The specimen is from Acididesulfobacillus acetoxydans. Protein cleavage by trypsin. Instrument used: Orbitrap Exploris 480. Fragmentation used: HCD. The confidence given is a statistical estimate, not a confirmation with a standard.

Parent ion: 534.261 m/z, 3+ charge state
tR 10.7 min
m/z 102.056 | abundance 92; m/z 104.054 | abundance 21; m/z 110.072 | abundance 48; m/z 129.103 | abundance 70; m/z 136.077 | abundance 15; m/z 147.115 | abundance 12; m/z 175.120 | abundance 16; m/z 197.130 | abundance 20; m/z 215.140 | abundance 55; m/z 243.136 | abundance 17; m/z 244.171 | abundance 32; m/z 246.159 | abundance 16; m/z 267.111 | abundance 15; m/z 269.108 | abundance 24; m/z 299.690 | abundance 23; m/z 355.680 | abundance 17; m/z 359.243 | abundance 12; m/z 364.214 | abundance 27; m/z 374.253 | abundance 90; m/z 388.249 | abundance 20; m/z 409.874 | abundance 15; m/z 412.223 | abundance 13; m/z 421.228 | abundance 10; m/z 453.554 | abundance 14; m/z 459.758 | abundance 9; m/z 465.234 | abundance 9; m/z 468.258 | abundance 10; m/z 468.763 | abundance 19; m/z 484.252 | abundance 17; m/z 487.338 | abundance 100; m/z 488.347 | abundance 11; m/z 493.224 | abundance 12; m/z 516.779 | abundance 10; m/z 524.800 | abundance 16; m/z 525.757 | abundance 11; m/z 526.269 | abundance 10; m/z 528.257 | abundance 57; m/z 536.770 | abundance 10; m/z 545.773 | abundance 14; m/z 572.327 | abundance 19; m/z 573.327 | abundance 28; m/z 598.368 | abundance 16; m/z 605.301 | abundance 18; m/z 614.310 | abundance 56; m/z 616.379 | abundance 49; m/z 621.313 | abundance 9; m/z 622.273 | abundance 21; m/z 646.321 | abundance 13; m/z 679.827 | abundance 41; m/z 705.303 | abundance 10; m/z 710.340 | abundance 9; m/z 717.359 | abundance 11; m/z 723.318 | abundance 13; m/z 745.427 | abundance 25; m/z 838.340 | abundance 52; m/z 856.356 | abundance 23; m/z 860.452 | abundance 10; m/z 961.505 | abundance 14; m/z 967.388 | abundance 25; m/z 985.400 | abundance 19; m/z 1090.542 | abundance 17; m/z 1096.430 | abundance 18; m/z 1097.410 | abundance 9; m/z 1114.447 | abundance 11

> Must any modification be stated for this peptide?
No, none.

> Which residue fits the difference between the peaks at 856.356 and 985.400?
A residue mass of 129.043, that of glutamate (E), matches the observed gap of 129.044.

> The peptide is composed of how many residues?
Number of residues: 13.

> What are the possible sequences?
ELMHETDEEIARK 99%

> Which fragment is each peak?
102.06 (a1); 104.05 (imm. M); 110.07 (imm. H); 129.10 (y1-H2O); 147.12 (y1); 215.14 (a2); 243.14 (b2); 244.17 (y4 2+); 267.11 (internal-HE); 269.11 (internal-MH); 299.69 (y5-H2O 2+); 364.21 (y6-H2O 2+); 374.25 (y3); 409.87 (y10 3+); 453.55 (y11 3+); 487.34 (y4); 493.22 (b4-H2O); 528.26 (precursor-H2O 3+); 536.77 (y9-H2O 2+); 545.77 (y9 2+); 598.37 (y5-H2O); 605.30 (y10-H2O 2+); 614.31 (y10 2+); 616.38 (y5); 622.27 (b5-H2O); 679.83 (y11 2+); 723.32 (b6-H2O); 745.43 (y6); 838.34 (b7-H2O); 856.36 (b7); 860.45 (y7); 961.51 (y8); 967.39 (b8-H2O); 985.40 (b8); 1090.54 (y9); 1096.43 (b9-H2O); 1114.45 (b9)